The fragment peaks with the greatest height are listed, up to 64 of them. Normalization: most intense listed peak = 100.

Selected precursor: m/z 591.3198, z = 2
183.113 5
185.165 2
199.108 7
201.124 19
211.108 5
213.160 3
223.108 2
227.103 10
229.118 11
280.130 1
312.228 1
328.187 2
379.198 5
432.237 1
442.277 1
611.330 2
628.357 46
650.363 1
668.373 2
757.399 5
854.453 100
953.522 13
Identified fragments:
| m/z | ion |
|---|---|
| 432.237 | y_3 |
| 628.357 | y_5 |
| 757.399 | y_6 |
| 854.453 | y_7 |
| 953.522 | y_8 |
| 229.118 | b_2 |
| 328.187 | b_3 |
| 611.330 | y_5-17 |
| 211.108 | b_2-18 |
| 201.124 | a_2 |
| 199.108 | PE-28 internal |
| 227.103 | PE internal |
| 650.363 | PEPVAR internal |
Sequences that fit:
#1 EVVPEPVARW	99%
Modified residues: none | Molecular formula: C55H84N14O15 | Backbone bonds with an ion: 5 of 9 | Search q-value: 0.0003 | Stretches of unproven order: E1-V2, P6-V7, A8-W10

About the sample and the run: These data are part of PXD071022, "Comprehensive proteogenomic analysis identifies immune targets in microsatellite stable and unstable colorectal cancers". The material is from Homo sapiens. Recorded for this sample: material: primary tumor tissue (large intestine); clinical group: colorectal adenocarcinoma; extract: HLA class I peptides (W6/32 immunoprecipitation). A protease was not used on the sample before the peptides were measured. Mass spectrometer used: Orbitrap Ascend.